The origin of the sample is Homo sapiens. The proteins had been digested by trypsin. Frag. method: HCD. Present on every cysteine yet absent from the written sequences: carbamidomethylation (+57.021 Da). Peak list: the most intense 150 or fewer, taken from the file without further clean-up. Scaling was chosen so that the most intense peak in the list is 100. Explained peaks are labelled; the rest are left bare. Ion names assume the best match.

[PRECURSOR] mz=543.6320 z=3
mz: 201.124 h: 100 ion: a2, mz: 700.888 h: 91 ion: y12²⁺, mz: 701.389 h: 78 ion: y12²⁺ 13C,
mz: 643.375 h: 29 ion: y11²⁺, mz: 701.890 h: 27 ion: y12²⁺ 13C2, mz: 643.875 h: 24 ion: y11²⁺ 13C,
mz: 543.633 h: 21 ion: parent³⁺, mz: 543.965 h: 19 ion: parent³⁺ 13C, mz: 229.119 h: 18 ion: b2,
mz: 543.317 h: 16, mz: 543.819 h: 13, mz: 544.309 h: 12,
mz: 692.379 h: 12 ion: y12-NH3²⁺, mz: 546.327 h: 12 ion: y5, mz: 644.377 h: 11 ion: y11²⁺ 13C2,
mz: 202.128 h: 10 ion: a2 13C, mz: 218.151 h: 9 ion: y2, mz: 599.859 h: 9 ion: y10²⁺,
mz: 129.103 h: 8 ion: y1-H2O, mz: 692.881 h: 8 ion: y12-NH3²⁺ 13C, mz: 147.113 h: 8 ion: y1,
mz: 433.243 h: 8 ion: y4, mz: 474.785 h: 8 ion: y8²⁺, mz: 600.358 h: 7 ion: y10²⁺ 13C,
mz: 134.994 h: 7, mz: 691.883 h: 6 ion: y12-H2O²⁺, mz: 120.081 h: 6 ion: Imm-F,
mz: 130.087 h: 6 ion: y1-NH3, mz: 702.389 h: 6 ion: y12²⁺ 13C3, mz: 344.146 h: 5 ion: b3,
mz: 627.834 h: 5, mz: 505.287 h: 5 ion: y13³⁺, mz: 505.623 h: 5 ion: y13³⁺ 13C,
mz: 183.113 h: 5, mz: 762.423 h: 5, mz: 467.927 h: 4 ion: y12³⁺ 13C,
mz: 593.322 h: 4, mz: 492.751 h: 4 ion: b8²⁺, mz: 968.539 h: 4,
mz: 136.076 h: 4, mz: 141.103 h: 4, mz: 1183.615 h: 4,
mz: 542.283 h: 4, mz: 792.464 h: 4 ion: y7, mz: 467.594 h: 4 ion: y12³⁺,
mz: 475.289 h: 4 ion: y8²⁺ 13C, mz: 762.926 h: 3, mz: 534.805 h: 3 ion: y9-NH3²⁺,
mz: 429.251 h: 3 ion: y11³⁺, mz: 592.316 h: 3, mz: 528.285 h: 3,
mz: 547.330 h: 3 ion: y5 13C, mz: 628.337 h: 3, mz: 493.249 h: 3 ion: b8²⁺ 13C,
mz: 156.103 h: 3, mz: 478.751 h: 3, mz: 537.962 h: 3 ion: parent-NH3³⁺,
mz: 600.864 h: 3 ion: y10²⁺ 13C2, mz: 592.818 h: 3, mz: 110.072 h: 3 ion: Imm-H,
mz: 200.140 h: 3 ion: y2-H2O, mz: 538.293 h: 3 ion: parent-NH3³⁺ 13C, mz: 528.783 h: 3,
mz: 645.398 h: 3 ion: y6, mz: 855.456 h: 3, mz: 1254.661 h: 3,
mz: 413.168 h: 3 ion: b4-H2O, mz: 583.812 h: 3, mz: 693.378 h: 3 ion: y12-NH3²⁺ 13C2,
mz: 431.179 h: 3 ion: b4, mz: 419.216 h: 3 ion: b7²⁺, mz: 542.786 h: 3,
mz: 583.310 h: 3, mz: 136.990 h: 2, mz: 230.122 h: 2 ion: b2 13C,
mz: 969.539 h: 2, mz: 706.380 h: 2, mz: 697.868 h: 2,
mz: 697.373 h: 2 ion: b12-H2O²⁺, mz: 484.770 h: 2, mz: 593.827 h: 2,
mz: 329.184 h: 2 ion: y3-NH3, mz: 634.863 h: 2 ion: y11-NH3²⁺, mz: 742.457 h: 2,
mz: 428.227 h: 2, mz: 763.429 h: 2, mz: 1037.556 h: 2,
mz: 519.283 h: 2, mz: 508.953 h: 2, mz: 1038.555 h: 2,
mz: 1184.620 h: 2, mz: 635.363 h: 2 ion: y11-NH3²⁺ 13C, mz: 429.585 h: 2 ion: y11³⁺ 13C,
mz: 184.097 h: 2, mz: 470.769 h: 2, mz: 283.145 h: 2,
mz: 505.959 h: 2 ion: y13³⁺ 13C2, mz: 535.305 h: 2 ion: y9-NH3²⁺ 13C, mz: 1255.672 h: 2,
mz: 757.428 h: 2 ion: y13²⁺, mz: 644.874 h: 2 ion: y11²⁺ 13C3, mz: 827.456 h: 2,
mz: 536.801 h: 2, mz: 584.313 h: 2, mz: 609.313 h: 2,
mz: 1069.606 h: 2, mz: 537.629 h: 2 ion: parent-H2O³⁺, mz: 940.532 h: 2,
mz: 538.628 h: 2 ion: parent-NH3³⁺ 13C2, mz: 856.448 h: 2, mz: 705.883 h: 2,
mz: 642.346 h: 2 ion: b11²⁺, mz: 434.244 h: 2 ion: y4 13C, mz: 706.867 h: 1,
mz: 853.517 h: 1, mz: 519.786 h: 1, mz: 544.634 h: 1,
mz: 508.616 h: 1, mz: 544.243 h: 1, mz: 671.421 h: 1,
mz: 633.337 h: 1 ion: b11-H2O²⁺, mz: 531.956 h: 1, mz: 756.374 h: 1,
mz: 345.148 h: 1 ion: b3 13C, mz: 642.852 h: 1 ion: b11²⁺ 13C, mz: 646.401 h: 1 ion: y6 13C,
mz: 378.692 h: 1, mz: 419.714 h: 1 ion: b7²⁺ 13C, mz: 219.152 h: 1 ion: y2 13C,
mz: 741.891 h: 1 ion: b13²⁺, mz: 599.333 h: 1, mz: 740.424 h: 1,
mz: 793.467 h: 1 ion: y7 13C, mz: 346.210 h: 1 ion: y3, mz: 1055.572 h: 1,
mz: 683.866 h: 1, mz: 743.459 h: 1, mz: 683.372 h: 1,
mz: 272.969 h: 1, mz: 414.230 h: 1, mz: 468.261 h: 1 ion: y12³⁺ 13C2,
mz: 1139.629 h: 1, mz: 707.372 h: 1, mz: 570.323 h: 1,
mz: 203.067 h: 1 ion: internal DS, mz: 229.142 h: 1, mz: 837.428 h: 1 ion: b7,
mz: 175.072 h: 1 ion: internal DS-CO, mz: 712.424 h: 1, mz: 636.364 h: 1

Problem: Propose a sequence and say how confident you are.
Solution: DLDSLHRFVLSQAK (confident)